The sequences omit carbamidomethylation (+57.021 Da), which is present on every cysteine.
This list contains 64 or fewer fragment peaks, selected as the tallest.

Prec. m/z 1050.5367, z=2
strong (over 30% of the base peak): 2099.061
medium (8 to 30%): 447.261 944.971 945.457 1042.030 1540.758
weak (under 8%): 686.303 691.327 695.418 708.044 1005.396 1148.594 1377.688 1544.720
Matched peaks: 447.26 is b4, 1042.03 is precursor-NH3²⁺, 1148.59 is y10, 1377.69 is y12, 1540.76 is y13
Possible identities:
1. VIYAIYNDDDVLM[Oxidation]NAVKK, probability 0.60

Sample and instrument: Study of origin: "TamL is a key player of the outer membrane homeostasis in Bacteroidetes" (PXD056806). Sample: Flavobacterium johnsoniae. Conditions of this sample: medium: CYE medium. Digestion enzyme: trypsin. Run on timsTOF Pro.